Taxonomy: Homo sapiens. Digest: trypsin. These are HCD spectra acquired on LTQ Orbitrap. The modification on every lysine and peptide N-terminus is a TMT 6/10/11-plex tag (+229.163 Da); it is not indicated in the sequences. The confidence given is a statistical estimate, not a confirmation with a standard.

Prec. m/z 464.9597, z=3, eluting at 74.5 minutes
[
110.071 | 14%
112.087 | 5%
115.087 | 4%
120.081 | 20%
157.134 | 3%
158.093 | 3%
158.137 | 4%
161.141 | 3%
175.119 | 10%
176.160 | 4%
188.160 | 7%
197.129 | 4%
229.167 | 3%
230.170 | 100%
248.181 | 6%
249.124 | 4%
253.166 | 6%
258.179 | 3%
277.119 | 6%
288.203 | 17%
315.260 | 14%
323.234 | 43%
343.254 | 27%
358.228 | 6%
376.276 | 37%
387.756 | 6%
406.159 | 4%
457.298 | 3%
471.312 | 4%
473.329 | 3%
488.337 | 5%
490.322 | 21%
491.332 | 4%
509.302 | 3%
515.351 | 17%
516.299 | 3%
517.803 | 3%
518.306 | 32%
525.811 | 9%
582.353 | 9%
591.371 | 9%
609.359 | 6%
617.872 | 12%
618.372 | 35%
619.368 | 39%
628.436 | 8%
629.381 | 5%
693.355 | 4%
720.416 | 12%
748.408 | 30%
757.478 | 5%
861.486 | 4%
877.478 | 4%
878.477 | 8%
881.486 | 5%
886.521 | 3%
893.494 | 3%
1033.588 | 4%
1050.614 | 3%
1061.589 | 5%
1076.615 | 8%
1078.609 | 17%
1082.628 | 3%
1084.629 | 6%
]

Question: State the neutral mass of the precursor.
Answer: 1391.857 Da. Working: subtract the proton mass 1.00728 from the m/z, then multiply by 3.

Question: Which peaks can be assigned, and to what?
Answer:
112.087 → imm(R-NH3)
120.081 → imm(F)
230.170 → cleaved tag
249.124 → int. FE-CO
258.179 → y2-NH3²⁺
277.119 → int. FE
315.260 → a1
323.234 → y3²⁺
343.254 → b1
376.276 → y1
387.756 → y4²⁺
406.159 → int. FEE
490.322 → b2
509.302 → b6²⁺
515.351 → y2-NH3
525.811 → y6²⁺
591.371 → a3
619.368 → b3
628.436 → y3-NH3
720.416 → a4
748.408 → b4
757.478 → y4-NH3
861.486 → b5
886.521 → y5-NH3
1033.588 → y6-NH3
1050.614 → y6

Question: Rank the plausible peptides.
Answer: IFEEIRK
Confidence: 99%